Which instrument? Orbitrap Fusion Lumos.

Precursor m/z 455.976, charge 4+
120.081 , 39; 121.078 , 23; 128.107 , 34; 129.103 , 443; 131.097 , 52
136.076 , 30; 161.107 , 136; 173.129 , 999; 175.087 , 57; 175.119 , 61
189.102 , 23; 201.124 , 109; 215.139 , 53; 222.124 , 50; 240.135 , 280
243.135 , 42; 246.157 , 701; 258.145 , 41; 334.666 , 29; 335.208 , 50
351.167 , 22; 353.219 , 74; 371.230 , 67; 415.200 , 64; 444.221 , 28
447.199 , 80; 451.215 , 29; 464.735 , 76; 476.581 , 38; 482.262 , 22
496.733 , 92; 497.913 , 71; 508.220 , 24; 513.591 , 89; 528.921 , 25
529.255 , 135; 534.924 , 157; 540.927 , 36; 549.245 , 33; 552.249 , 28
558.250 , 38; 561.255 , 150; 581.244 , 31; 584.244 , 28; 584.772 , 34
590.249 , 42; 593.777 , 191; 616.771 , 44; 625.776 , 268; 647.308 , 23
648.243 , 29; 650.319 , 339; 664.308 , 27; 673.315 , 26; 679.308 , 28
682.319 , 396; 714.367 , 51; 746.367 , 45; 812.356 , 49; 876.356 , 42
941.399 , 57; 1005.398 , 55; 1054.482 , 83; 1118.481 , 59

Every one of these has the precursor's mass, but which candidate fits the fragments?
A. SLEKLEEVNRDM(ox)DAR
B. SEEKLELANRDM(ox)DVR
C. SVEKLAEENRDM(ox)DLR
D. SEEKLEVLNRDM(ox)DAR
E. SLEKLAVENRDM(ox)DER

Result: A, SLEKLEEVNRDM(ox)DAR. The matched b and y ions number 12 for A, 2 for B, 1 for C, 5 for D and 9 for E.

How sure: near certain
Assignments:
- 173.13: a2
- 246.16: y2
- 682.32: y11++
- 650.32: y11-CH4SO++
- 240.14: internal EK-H2O
- 625.78: y10++
- 593.78: y10-CH4SO++
- 561.26: y9++
- 529.26: y9-CH4SO++
- 201.12: b2
- 496.73: y8++
- 447.20: y7++
- 464.74: y8-CH4SO++
- 353.22: internal LEK-H2O
- 497.91: y12+++
- 371.23: internal LEK
- 415.20: y7-CH4SO++
- 175.12: y1
- 215.14: internal LE-CO
- 714.37: y12-CH4SO++
- 746.37: y12++
- 616.77: y10-H2O++
- 243.14: internal LE
- 258.15: internal EK
- 540.93: y13+++
- 444.22: y4-CH4SO
- 552.25: y9-H2O++
- 673.32: y11-H2O++
- 508.22: y4